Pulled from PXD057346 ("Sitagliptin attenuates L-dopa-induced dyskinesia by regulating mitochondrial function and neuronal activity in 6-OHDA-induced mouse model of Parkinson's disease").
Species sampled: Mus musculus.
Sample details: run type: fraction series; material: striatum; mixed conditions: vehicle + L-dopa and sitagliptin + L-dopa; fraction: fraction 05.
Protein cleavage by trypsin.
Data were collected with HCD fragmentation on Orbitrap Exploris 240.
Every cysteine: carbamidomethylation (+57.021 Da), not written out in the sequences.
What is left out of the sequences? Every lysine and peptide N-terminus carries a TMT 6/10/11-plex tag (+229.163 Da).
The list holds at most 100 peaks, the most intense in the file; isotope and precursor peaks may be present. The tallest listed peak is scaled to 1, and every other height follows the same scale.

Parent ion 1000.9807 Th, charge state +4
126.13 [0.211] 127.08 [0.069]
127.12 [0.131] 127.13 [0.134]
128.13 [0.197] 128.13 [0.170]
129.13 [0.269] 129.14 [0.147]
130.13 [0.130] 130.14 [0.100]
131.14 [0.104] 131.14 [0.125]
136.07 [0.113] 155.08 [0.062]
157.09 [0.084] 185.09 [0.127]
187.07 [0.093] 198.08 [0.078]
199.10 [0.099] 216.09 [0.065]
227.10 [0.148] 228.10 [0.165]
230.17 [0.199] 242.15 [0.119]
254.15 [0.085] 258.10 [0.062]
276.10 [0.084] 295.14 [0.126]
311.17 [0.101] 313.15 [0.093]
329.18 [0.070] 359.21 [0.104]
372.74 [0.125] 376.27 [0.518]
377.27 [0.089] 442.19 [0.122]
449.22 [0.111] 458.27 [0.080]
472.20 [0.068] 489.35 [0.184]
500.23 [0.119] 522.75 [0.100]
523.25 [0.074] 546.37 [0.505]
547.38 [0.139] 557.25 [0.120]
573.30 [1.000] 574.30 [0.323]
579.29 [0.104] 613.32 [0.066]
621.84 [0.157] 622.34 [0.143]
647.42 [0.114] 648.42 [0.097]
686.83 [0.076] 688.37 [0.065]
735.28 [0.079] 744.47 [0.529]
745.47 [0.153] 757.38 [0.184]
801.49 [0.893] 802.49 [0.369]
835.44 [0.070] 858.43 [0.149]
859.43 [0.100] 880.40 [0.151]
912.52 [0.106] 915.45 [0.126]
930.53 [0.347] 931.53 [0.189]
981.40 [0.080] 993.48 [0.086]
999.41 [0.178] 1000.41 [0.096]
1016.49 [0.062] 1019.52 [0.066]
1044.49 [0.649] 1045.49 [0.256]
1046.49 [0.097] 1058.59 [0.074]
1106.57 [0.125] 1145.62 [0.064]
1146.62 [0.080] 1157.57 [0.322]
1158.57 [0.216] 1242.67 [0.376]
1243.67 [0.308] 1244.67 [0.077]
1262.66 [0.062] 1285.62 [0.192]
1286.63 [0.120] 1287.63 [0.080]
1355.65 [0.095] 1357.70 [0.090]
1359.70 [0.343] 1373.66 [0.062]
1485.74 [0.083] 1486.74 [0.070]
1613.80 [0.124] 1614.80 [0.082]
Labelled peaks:
y1 +K	376.27
y2 +L	489.35
y3 +G	546.37
y4 +T	647.42
y5 +P	744.47
y5 2+	372.74
y6 +G	801.49
y7 +E	930.53
y8 +Q	1058.59
y9 +S	1145.62
y10 +P	1242.67
y10 2+	621.84
y11 +D	1357.70
b1 +E	359.21
b2 +V	458.27
b3 +D	573.30
b5 +PS	757.38
b6 +T	858.43
b7 +G	915.45
b8 +E	1044.49
b9 +L	1157.57
b10 +Q	1285.62
b12 +SL	1485.74
b13 +Q	1613.80
y7-H2O	912.52
y10-NH3 2+	613.32
a8	1016.49
int GP-CO	127.08
int GP	155.08
int PS-CO	157.09
int PS	185.09
int GE	187.07
int QS-H2O	198.08
int PT	199.10
int QS	216.09
int PE	227.10
int LQ	242.15
int QE	258.10
int QM(+15.99)	276.10
int PSQ-H2O	295.14
int LQS-H2O	311.17
int PSQ	313.15
int LQS	329.18
int PSQE	442.19
int PSTGE	472.20
int PSSLD	500.23
cleaved tag	230.17
reporter	126.13
reporter	127.12
reporter	127.13
reporter	128.13
reporter	128.13
reporter	129.13
reporter	129.14
reporter	130.13
reporter	130.14
reporter	131.14
reporter	131.14
y1 M+1	377.27
y3 M+1	547.38
b3 M+1	574.30
y10 2+ M+1	622.34
y4 M+1	648.42
y5 M+1	745.47
y6 M+1	802.49
b6 M+1	859.43
y7 M+1	931.53
b8 M+1	1045.49
b8 M+2	1046.49
y9 M+1	1146.62
b9 M+1	1158.57
y10 M+1	1243.67
y10 M+2	1244.67
b10 M+1	1286.63
b10 M+2	1287.63
b12 M+1	1486.74
b13 M+1	1614.80
Possible sequences:
1) EVDPSTGELQSLQM(+15.99)PESEGPSSLDPSQEGPTGLK [99%]
Calculated mass: 3999.9512 Da
Mass error: -14.4 ppm
Explained intensity: 85%
Backbone bonds with an ion: 22 of 33
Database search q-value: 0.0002
Protein: Sequestosome-1 (Sqstm1, Q64337)
Location: 347-380
Taxon: Mus musculus
Neutral mass: 3999.894 Da